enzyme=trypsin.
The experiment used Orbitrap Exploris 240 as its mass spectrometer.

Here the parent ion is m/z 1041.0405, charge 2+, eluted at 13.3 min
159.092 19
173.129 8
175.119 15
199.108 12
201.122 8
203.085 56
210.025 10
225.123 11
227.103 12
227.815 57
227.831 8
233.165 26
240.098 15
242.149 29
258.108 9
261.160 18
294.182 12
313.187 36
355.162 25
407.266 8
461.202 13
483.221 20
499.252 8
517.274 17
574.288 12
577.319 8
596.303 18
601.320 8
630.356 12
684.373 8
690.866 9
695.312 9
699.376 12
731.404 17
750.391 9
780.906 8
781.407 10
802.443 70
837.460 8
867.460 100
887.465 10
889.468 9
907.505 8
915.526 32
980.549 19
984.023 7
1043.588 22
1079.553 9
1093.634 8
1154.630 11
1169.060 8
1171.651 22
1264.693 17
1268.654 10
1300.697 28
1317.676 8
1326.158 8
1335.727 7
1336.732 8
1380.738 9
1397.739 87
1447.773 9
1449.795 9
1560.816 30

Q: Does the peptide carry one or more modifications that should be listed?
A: No reportable modification.

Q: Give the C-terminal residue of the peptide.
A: K = lysine.

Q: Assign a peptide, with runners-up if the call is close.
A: FLEQNNAGNIIPSFELFK
ID confidence: firm, 99%
Close rivals: none close

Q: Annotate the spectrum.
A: y2 294.182, y3 407.266, y7 867.460, y8 980.549, y9 1093.634, y11 1264.693, y12 1335.727, b2 261.160, a2 233.165, y12 iso1 1336.732